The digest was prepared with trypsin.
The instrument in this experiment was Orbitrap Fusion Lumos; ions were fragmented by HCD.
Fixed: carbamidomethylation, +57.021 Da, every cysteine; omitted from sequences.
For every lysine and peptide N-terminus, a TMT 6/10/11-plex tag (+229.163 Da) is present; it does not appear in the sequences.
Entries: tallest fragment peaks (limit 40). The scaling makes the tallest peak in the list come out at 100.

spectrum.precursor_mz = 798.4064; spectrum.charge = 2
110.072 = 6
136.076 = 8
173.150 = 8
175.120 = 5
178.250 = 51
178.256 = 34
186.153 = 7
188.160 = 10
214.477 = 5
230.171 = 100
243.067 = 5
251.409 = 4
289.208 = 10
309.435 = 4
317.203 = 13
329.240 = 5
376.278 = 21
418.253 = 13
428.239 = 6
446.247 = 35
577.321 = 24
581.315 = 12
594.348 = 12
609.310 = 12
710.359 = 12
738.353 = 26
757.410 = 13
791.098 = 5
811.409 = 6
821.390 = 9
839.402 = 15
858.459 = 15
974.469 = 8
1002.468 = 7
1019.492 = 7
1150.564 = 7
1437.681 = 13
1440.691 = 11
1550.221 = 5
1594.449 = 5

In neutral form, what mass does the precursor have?
Using (m/z − 1.00728) × 2, the mass is 1594.798 Da.

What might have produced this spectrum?
SEYETYW(diox)K [0.90]

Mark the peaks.
cleaved tag 230.171
b2 446.247
b4 738.353
y2-NH3 577.321
y1 376.278
b5 839.402
y4 858.459
y3 757.410
b1 317.203
a2 418.253
a3 581.315
y2 594.348
a4 710.359
b3 609.310
a1 289.208
b5-H2O 821.390
imm(Y) 136.076
a6 974.469
y6 1150.564
b6 1002.468
a5 811.409
b2-H2O 428.239

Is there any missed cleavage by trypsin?
No missed cleavages.